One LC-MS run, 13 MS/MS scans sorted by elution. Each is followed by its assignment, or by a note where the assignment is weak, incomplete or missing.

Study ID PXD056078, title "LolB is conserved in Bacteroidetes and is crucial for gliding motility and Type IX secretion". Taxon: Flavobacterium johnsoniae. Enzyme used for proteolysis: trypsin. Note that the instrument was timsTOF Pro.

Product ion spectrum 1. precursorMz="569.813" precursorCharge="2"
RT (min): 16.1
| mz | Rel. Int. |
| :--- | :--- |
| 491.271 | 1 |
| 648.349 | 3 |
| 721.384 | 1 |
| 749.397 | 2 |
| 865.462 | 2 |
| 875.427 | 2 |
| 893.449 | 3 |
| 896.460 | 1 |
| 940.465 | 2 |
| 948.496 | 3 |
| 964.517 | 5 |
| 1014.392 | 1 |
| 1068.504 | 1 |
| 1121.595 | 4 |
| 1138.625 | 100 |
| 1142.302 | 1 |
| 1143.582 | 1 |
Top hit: RNYTITGSVK, probability 90%
Identified fragments: 648.349 b5; 749.397 b6; 875.427 b8-H2O; 893.449 b8; 964.517 y9-H2O; 1138.625 precursor

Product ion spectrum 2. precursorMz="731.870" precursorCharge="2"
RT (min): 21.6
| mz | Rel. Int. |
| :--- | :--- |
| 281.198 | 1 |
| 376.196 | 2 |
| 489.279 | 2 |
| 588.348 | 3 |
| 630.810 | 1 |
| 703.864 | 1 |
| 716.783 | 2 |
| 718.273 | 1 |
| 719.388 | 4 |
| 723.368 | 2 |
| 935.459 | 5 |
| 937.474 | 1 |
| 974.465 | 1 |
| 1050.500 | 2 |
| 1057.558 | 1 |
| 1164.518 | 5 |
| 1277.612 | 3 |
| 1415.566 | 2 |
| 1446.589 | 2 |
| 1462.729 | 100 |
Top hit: GKINDSEMVLSNR, probability 99%
Identified fragments: 281.198 b3-H2O; 376.196 y3; 489.279 y4; 588.348 y5; 630.810 y11-NH3^2; 719.388 y6; 723.368 precursor-NH3^2; 935.459 y8; 974.465 b9; 1050.500 y9; 1164.518 y10; 1277.612 y11; 1462.729 precursor

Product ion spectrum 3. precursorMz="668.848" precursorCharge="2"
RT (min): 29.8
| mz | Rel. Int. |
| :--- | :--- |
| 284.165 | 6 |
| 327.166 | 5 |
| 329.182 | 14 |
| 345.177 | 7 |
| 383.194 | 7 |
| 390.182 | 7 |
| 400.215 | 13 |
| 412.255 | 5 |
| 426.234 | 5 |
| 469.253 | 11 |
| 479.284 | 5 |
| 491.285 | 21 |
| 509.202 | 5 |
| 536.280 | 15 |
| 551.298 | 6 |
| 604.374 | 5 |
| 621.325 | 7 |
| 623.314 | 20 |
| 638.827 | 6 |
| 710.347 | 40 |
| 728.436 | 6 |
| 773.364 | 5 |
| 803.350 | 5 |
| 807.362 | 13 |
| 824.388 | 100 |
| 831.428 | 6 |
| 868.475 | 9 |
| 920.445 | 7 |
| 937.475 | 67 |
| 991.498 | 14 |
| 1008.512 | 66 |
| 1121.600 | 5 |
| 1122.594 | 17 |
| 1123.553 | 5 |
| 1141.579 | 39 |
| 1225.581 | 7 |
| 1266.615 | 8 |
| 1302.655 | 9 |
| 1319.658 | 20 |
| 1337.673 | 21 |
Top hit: TNLALNSSFGNAK, probability 99%
Identified fragments: 329.182 b3; 383.194 b4-NH3; 400.215 b4; 412.255 int NLAL; 536.280 y5; 623.314 y6; 710.347 y7; 807.362 y8-NH3; 824.388 y8; 920.445 y9-NH3; 937.475 y9; 1008.512 y10; 1121.600 y11

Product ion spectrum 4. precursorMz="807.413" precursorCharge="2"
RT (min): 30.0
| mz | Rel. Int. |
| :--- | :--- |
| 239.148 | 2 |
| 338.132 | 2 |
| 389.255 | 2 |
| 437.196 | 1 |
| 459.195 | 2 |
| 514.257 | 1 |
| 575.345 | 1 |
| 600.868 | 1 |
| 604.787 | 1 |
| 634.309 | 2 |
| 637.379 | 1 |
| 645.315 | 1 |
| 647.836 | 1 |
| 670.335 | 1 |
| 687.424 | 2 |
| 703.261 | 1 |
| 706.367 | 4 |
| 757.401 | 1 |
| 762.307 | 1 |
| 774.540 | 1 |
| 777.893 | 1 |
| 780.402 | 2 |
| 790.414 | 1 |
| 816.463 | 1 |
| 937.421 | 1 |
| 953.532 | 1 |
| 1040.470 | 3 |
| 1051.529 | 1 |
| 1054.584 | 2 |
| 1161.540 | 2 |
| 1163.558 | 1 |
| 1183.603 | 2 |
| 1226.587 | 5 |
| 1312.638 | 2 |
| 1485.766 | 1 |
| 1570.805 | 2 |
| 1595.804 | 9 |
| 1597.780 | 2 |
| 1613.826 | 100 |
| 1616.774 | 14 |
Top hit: TTVEETHELWLQK, probability 90%
Identified fragments: 604.787 b10-H2O^2; 647.836 y10-H2O^2; 670.335 b11^2; 687.424 y5; 706.367 y11^2; 816.463 y6; 953.532 y7; 1040.470 b9; 1054.584 y8; 1183.603 y9; 1226.587 b10; 1312.638 y10; 1613.826 precursor

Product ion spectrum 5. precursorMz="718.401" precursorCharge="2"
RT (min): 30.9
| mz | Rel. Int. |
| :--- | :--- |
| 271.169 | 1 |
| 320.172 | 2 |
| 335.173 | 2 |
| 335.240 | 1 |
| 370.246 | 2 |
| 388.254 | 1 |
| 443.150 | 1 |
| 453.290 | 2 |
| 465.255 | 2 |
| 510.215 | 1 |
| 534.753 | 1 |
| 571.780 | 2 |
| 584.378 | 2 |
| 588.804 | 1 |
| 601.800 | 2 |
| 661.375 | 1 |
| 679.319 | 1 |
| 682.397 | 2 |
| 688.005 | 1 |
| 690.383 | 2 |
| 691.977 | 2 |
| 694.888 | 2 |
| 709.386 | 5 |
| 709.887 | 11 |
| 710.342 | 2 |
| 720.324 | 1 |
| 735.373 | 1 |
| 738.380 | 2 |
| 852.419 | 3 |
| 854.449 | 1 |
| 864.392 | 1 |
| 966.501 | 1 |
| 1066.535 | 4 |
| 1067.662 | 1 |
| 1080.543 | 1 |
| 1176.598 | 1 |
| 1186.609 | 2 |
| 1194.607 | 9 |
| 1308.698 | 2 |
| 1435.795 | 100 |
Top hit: KIQTLNSEFSIR, probability 90%
Identified fragments: 370.246 b3; 453.290 b4-H2O; 584.378 b5; 588.804 y10-H2O^2; 709.386 precursor-H2O^2; 709.887 precursor-NH3^2; 738.380 y6; 852.419 y7; 1066.535 y9; 1176.598 y10-H2O; 1194.607 y10; 1435.795 precursor

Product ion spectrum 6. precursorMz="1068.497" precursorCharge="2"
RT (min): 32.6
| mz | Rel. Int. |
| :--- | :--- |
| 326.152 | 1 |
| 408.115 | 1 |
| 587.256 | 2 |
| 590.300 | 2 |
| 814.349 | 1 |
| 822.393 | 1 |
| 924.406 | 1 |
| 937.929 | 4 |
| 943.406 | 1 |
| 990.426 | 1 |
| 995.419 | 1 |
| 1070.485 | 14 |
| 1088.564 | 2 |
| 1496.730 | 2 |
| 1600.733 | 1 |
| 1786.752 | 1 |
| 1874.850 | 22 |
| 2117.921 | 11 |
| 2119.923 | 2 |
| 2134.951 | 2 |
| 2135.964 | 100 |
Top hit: FNPNNPEQFDLTESQNNK, probability 60%
Identified fragments: 587.256 b5; 590.300 y5; 937.929 y16^2; 1070.485 b9-H2O; 1874.850 y16; 2135.964 precursor

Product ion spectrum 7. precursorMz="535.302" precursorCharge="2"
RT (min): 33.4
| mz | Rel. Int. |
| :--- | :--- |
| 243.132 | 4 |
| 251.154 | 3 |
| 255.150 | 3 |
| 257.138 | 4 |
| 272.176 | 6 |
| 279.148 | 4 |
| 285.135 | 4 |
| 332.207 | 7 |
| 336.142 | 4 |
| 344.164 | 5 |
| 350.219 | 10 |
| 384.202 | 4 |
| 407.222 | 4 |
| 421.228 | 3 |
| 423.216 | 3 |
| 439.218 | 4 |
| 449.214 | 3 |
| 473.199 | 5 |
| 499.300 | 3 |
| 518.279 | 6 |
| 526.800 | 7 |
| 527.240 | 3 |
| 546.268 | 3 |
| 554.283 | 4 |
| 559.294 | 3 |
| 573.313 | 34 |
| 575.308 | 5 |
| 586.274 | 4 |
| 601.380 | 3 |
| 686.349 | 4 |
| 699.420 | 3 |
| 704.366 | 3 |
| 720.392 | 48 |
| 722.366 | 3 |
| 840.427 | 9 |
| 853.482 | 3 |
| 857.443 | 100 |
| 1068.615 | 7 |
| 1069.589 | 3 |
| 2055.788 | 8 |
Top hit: VIHFGMIPR, probability 99%
Identified fragments: 255.150 y2-NH3; 257.138 int HF-CO; 272.176 y2; 285.135 int HF; 332.207 b3-H2O; 350.219 b3; 473.199 int HFGM; 573.313 y5; 720.392 y6; 840.427 y7-NH3; 857.443 y7

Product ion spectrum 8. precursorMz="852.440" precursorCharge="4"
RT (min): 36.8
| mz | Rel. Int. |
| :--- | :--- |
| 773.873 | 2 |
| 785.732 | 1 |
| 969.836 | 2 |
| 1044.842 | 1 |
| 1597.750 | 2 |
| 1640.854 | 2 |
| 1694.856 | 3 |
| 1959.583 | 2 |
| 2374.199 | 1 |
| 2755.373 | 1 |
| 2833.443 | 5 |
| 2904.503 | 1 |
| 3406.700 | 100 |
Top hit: GAEMIAHTIKPNVAIVTDVC[Carbamidomethyl]HDTTTPMIDKK, probability 60%
Identified fragments: 785.732 y21^3; 1044.842 b29^3; 2755.373 b26-H2O; 3406.700 precursor

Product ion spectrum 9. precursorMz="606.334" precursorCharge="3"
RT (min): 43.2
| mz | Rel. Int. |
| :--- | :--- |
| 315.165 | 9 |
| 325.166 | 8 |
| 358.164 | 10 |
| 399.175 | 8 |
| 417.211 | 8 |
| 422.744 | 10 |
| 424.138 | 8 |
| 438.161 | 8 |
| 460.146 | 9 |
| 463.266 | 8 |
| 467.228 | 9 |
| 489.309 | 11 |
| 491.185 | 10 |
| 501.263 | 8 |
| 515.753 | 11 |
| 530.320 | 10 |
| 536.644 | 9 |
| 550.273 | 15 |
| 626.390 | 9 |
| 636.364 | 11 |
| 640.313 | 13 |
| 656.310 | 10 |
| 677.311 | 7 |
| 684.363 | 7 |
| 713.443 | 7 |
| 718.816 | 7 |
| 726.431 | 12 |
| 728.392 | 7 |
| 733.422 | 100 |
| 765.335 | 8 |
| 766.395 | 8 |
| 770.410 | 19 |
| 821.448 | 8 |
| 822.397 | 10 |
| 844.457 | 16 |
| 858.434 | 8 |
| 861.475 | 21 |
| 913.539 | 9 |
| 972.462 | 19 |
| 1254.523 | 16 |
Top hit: TALDQAGISVQPFTLQK, probability 90%
Identified fragments: 315.165 int SVQ; 489.309 y4; 636.364 y5; 733.422 y6; 766.395 y14^2; 770.410 b8; 844.457 y7-NH3; 861.475 y7

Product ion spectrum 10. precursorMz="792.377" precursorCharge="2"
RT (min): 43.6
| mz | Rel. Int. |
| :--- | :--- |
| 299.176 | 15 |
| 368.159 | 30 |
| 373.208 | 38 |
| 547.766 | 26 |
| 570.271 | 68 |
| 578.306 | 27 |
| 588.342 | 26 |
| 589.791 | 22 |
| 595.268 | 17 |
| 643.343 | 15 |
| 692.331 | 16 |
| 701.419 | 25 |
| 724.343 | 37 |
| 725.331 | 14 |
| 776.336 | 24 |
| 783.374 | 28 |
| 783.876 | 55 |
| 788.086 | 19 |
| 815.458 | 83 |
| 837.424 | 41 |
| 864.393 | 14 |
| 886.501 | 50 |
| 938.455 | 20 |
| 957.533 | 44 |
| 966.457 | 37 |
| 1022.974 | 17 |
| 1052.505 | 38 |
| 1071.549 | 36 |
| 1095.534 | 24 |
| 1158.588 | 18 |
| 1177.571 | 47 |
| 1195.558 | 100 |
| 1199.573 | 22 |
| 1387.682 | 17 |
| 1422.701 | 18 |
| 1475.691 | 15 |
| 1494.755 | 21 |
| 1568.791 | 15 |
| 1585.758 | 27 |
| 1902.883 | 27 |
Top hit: QANAFNFVDGFPEK, probability 90%
Identified fragments: 368.159 b4-NH3; 373.208 y3; 692.331 y6; 776.336 b7-NH3; 783.374 precursor-H2O^2; 938.455 y8; 1052.505 y9; 1199.573 y10

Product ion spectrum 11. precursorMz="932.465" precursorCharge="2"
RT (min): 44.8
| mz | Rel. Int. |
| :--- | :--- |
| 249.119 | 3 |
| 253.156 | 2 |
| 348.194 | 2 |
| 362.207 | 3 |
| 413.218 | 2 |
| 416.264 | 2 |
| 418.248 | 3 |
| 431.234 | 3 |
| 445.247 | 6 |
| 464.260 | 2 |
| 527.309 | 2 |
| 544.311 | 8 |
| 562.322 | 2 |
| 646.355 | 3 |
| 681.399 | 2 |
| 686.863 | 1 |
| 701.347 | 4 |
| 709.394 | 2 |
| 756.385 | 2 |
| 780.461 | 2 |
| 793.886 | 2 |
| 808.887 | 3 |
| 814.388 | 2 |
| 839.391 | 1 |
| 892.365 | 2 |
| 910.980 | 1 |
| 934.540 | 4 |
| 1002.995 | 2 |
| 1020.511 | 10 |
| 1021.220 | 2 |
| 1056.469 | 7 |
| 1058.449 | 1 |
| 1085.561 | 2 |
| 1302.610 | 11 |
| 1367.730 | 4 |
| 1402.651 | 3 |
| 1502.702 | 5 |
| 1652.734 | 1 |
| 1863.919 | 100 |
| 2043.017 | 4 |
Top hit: TFLTVFVDGEYKGEMK, probability 90%
Identified fragments: 249.119 b2; 348.194 int TVF; 362.207 b3; 445.247 b4-H2O; 544.311 b5-H2O; 562.322 b5; 681.399 a6; 701.347 y12^2; 709.394 b6; 793.886 b14^2; 1056.469 y9; 1302.610 y11; 1502.702 y13; 1863.919 precursor

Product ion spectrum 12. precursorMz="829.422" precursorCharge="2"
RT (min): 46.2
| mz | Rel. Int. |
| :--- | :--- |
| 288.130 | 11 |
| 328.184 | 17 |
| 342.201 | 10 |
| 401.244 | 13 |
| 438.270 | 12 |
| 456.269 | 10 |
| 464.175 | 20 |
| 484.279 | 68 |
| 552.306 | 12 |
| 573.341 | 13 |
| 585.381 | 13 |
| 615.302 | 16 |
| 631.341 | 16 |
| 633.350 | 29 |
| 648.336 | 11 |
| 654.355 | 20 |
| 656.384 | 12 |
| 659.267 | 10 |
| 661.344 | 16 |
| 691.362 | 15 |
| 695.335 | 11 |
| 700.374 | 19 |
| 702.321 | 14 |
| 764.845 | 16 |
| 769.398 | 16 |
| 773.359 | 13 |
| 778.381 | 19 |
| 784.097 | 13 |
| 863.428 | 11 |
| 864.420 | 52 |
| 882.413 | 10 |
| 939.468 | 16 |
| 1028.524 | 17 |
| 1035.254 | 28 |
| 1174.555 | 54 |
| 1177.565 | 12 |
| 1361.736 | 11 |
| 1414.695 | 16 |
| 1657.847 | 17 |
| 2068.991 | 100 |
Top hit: LVDGVFYSSLIC[Carbamidomethyl]ER, probability 90%
Identified fragments: 328.184 b3; 484.279 b5; 631.341 b6; 863.428 b8-H2O; 864.420 y7; 1174.555 y9

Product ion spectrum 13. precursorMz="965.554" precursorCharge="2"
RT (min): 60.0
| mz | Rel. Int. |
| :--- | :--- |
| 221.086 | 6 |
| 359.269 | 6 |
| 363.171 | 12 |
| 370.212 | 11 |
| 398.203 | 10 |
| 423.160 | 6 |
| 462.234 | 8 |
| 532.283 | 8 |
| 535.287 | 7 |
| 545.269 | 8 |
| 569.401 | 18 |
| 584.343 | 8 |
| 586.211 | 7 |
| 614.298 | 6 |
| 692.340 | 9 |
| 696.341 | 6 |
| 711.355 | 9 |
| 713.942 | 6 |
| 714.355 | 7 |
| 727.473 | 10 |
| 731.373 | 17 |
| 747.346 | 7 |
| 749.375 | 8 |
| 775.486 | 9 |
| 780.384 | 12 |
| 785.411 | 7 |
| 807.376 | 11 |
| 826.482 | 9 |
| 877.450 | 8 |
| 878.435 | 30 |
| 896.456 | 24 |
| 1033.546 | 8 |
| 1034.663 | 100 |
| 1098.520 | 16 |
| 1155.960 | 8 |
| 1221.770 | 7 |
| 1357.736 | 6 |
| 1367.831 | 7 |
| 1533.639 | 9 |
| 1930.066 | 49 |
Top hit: FSLSQFSVPPLSAPLVLK, probability 90%
Identified fragments: 359.269 y3; 462.234 int QFSV; 545.269 b5-H2O; 569.401 y5; 692.340 b6-H2O; 727.473 y7; 878.435 b8-H2O; 896.456 b8; 1034.663 y10; 1367.831 y13